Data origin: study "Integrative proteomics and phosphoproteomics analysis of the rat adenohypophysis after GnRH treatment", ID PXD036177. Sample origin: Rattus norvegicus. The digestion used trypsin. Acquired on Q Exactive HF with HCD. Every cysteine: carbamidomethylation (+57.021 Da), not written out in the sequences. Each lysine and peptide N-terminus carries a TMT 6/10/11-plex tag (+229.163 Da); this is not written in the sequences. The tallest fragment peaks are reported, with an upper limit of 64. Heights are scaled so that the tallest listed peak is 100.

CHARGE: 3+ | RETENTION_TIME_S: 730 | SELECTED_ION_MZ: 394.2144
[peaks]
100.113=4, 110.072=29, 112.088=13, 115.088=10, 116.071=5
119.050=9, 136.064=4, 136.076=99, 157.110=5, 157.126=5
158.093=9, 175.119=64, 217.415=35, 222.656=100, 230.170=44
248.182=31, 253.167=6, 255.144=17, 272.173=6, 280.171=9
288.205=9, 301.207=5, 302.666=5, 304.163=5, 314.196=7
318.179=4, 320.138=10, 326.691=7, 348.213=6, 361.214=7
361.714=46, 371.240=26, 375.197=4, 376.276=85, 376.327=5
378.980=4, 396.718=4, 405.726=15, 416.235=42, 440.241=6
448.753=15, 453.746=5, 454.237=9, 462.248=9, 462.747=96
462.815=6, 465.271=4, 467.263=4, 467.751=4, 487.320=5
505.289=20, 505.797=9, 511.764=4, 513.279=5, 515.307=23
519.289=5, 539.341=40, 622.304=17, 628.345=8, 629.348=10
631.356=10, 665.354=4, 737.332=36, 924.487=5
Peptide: YNDDIRR (75%)
Assigned peaks:
- y3++, 222.656
- imm(Y), 136.076
- y1, 175.119
- cleaved tag, 230.170
- b4, 737.332
- b3, 622.304
- imm(R-NH3), 112.088
- y4++, 280.171
- y1-NH3, 158.093
- y2-NH3, 314.196
- y1-H2O, 157.110